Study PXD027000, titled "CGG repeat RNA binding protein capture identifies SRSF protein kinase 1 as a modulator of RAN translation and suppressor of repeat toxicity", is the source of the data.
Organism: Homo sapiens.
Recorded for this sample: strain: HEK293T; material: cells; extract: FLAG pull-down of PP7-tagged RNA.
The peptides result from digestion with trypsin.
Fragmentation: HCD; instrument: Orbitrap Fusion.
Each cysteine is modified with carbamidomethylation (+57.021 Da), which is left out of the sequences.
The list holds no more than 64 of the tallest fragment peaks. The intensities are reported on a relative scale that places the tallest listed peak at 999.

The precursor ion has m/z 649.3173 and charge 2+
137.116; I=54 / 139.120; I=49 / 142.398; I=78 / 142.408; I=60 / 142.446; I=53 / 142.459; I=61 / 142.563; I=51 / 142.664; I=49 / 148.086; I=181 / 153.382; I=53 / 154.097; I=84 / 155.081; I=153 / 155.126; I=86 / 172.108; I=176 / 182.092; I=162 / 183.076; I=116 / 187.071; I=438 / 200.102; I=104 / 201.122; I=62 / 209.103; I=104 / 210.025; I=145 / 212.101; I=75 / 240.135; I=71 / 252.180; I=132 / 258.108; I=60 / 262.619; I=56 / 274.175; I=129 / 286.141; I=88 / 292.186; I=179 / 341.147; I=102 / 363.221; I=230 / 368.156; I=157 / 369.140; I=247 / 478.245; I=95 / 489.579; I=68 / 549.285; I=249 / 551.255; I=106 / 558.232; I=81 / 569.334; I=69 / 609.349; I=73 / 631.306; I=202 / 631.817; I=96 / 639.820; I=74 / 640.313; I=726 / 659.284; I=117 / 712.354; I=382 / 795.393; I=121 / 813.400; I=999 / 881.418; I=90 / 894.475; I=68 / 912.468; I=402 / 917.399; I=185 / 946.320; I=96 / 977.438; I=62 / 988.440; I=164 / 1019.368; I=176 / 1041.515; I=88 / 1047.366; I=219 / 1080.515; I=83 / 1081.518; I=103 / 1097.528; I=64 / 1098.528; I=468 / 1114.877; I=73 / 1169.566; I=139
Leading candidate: QAGEVTYADAHK[+8.0142] [confident, 99%]
Molecular formula: C49[13C]6H84N14[15N]2O20; Monoisotopic mass: 1296.6190 Da; Matched intensity: 67%; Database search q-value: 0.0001; Precursor neutral mass: 1296.620 Da; Residues the ladder does not order: none
Labelled peaks: 155.126 y1, 292.186 y2, 363.221 y3, 478.245 y4, 549.285 y5, 712.354 y6, 813.400 y7, 912.468 y8, 1041.515 y9, 1098.528 y10, 1169.566 y11, 200.102 b2, 137.116 y1-H2O, 274.175 y2-H2O, 795.393 y7-H2O, 1080.515 y10-H2O, 1081.518 y10-NH3, 182.092 b2-H2O, 183.076 b2-NH3, 368.156 b4-H2O, 369.140 b4-NH3, 917.399 b9-H2O, 988.440 b10-H2O, 172.108 a2, 640.313 prec-H2O^2, 187.071 int. GE, 201.122 int. VT, 209.103 int. AH, 258.108 int. AGE, 286.141 int. GEV